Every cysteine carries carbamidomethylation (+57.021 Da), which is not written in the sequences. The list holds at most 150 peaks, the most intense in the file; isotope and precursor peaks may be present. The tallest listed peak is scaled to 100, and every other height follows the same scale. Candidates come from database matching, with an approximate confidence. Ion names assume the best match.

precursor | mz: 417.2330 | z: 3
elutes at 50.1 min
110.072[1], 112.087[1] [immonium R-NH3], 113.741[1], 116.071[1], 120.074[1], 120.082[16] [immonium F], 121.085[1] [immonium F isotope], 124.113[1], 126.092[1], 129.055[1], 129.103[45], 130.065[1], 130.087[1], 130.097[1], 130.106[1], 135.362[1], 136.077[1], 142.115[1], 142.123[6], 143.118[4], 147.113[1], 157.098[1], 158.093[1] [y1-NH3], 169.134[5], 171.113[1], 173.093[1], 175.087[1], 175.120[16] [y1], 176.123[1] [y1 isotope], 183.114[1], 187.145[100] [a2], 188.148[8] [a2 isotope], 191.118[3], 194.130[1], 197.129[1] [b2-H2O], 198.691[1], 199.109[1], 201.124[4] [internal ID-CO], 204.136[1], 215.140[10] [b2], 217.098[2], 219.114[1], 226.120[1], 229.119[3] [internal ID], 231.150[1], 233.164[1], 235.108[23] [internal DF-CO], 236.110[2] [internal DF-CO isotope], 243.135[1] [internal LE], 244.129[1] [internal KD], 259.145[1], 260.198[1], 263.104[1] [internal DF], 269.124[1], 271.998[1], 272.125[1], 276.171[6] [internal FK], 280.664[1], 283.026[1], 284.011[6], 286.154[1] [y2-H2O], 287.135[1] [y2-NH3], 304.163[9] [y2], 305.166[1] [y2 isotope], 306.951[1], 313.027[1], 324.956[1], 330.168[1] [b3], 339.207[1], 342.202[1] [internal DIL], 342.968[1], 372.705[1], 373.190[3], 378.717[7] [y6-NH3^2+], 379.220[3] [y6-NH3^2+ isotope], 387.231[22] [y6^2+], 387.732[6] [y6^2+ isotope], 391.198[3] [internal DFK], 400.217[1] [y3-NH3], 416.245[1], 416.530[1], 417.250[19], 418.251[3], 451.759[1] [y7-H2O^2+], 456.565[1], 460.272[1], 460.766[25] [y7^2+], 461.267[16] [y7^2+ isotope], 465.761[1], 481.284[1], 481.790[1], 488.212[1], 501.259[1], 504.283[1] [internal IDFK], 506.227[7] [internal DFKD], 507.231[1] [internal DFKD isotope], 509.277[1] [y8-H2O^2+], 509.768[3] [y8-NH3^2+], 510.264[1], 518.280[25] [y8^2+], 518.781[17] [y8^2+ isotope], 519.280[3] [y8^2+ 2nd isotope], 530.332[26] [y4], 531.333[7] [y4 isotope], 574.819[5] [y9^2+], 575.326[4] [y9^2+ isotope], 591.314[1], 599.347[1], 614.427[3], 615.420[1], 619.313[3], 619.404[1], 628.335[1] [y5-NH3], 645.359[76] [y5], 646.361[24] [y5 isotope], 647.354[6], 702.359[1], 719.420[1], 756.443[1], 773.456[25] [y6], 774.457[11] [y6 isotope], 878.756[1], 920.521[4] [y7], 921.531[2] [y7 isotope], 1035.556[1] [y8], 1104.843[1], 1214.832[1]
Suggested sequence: TIDFKDILER
Probability correct: 99%
Elemental formula: C56H92N14O18 | Mass error: +4.6 ppm | Bonds covered: 8 of 9 | Protein: Sortilin (SORT1, Q99523) | Position in protein: 601-610 | Stretches of unproven order: none

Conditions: The material is from Homo sapiens. Fragmentation mode: HCD.